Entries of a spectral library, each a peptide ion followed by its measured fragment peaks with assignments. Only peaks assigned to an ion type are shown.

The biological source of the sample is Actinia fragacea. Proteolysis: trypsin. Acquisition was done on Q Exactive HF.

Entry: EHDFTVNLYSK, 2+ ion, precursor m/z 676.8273
110.071 51 imm H
120.080 51 imm F
129.102 59 y1-H2O
136.075 66 imm Y
147.112 60 y1
234.144 72 y2
239.112 21 a2
249.097 100 b2-H2O
267.107 80 b2
364.122 69 b3-H2O
382.133 30 b3
397.205 27 y3
612.302 41 y10^2+
824.445 39 y7
971.510 38 y8
1086.536 68 y9
Confidence in the match: confident, 99%

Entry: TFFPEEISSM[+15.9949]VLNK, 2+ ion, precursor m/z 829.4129
120.081 63 imm F
129.102 25 y1-H2O
147.112 14 y1
199.106 14 int PE-CO
221.127 100 a2
227.101 34 int PE
228.135 12 int LN
249.122 91 b2
261.155 17 y2
356.142 31 int PEE
396.190 12 b3
469.227 16 int PEEI
599.814 18 y11-CH4SO^2+
631.814 56 y11^2+
705.346 25 y12^2+
707.371 11 y6
730.402 13 y7-CH4SO
794.400 35 y7
907.491 16 y8
1036.531 22 y9
1165.568 12 y10
1198.623 51 y11-CH4SO
1262.619 62 y11
Confidence in the match: confident, 99%

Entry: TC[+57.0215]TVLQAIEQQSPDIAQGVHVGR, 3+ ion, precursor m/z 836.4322
101.071 17 imm Q
175.118 10 y1
201.123 18 int TV
229.118 25 int DI
232.140 38 y2
234.090 12 a2
242.150 23 int LQ
262.085 53 b2
313.186 19 int LQA
331.209 13 y3
345.121 35 b3-H2O
363.132 27 b3
371.191 10 int IEQ
444.189 31 b4-H2O
462.199 18 b4
468.266 41 y4
574.810 28 y11^2+
624.356 34 y6
737.380 11 y14-H2O^2+
752.411 27 y7
774.378 14 b7
810.901 10 y15^2+
823.452 49 y8
902.966 11 y17^2+
936.535 25 y9
957.987 10 y18-H2O^2+
966.991 14 y18^2+
1023.532 21 y19^2+
1148.614 100 y11
1235.649 61 y12
1346.687 11 y13-NH3
1363.705 22 y13
1491.768 10 y14
1620.797 19 y15
Confidence in the match: fairly confident, 90%

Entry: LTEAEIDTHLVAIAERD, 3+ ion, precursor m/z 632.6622
102.055 28 imm E
110.071 28 imm H
187.143 60 a2
197.127 48 b2-H2O
201.086 23 int EA
215.138 100 b2
229.117 14 int ID
243.132 16 int EI
326.169 26 b3-H2O
490.223 29 y4
512.280 19 y9^2+
526.249 18 b5-H2O
603.306 36 y5
674.340 69 y6
732.369 14 y13-H2O^2+
741.377 25 y13^2+
767.887 18 y14-H2O^2+
773.410 59 y7
776.893 27 y14^2+
777.398 35 y14^2+ 13C
886.490 51 y8
891.941 24 y16^2+
1023.549 29 y9
1124.598 30 y10
1239.622 35 y11
Confidence in the match: confident, 99%